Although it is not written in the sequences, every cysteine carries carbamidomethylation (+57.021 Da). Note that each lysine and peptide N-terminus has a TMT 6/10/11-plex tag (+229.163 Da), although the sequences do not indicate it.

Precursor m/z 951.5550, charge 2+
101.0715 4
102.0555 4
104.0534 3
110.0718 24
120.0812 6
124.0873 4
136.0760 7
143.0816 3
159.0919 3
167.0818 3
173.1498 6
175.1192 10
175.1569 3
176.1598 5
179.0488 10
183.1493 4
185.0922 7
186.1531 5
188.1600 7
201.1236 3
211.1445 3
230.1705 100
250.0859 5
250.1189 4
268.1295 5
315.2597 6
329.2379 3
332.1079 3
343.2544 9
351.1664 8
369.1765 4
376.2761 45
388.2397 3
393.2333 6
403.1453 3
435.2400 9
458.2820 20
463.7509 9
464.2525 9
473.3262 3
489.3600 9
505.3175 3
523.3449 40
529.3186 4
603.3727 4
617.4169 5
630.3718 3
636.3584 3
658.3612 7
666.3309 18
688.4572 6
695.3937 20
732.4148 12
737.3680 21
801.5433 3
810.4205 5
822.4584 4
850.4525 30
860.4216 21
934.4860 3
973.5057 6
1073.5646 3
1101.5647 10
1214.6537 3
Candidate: LDAESDLQLAQIK
Assignment confidence: 0.99
Elemental formula: C78[13C]8H146N18[15N]2O27; Explained intensity: 43%; Cleavages seen: 11 of 12; Source protein: Proteasome activator complex subunit 4 (Psme4, Q5SSW2); Residues: 44-56; Species: Mus musculus; Stretches of unproven order: S5-D6
Fragment matches:
y1 +K 376.2761
y2 +I 489.3600
y3 +Q 617.4169
y4 +A 688.4572
y5 +L 801.5433
b1 +L 343.2544
b2 +D 458.2820
b3 +A 529.3186
b4 +E 658.3612
b6 +SD 860.4216
b7 +L 973.5057
b8 +Q 1101.5647
b9 +L 1214.6537
a1 315.2597
a8 1073.5646
internal-ESD 332.1079
internal-DAES 403.1453
immonium Q 101.0715
immonium E 102.0555
tag ion 230.1705

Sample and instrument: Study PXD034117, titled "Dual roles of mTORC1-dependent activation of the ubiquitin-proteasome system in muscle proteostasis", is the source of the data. The sample comes from Mus musculus. Sample conditions: material: skeletal muscle. Digestion of the proteins employed trypsin. Mass spectrometer: Q Exactive HF.